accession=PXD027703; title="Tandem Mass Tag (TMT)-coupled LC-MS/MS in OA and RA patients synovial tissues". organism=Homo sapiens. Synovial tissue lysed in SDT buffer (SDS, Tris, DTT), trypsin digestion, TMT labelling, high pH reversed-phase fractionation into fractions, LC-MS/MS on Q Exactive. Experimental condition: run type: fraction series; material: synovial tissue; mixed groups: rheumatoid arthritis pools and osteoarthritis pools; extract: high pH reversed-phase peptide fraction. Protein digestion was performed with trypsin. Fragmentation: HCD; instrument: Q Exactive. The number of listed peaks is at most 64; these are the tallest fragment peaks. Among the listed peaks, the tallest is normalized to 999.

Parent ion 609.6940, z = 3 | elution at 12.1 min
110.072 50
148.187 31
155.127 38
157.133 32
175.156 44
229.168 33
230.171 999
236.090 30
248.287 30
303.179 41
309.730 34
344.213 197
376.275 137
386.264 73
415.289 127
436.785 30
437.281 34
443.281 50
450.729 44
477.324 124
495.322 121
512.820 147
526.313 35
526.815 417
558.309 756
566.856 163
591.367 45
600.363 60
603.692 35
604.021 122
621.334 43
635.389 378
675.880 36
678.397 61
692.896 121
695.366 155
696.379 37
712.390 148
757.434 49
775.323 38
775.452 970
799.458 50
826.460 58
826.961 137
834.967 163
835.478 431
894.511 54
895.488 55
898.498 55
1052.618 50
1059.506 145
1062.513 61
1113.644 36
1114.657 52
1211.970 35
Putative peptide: (+229.16)-NVDHK(+229.16)PSNTK(+229.16) 99%
Molecular formula: C71[13C]12H138N19[15N]3O23; Precursor mass error: -0.9 ppm; Matched intensity: 69%; Bond coverage: 9 of 9; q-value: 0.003; Neutral mass: 1826.060 Da
Fragment annotation: 110.072 (immonium H); 230.171 (intact tag); 344.213 (b1+); 376.275 (y1+); 415.289 (a2+); 443.281 (b2+); 477.324 (y2+); 495.322 (HK(+229.16) internal); 526.815 (b5++); 558.309 (b3+); 566.856 (y6++); 591.367 (y3+); 603.692 (precursor-H2O+++); 604.021 (precursor-NH3+++); 635.389 (y7++); 675.880 (b8++); 678.397 (y4+); 692.896 (y8++); 695.366 (b4+); 757.434 (y5-H2O+); 775.452 (y5+); 1052.618 (b5+)